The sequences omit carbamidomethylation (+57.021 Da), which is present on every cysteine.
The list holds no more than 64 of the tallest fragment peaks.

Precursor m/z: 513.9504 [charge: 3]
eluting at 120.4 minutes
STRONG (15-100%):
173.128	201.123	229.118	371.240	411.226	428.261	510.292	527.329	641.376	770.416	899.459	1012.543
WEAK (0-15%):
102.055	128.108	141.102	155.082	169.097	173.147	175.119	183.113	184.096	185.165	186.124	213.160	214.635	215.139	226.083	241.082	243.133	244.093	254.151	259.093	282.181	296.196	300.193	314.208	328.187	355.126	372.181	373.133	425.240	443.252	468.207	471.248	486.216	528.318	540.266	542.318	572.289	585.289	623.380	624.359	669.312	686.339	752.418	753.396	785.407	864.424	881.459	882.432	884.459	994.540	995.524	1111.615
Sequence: DLVTVLEENVGPVR
Posterior probability: 99%
Elemental formula: C67H114N18O23 | Intensity explained: 76% | Measured neutral mass: 1538.829 Da
Fragment annotation: 201.123 a2 | 428.261 y4 | 229.118 b2 | 1012.543 y9 | 371.240 y3 | 411.226 b4-H2O | 527.329 y5 | 510.292 b5-H2O | 102.055 immonium E | 175.119 y1 | 328.187 b3 | 243.133 internal LE | 882.432 y8-NH3 | 185.165 internal LV-CO | 753.396 y7-NH3 | 213.160 internal LV | 995.524 y9-NH3 | 215.139 internal LE-CO | 186.124 y3++ | 881.459 b8-H2O | 314.208 internal LVT | 1111.615 y10 | 241.082 internal EE-H2O | 752.418 b7-H2O | 300.193 a3 | 355.126 internal EEN-H2O | 155.082 internal GP | 226.083 internal EN-H2O | 259.093 internal EE | 244.093 internal EN | 486.216 internal LEEN | 443.252 internal TVLE | 623.380 b6-H2O | 373.133 internal EEN | 994.540 y9-H2O | 471.248 internal VLEE | 296.196 internal LVT-H2O | 254.151 internal VGP | 214.635 y4++

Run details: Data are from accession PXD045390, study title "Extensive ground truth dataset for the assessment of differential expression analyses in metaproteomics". Enzymatic digestion was performed using trypsin. Tandem mass spectra were obtained on Orbitrap Exploris 480 by means of HCD fragmentation.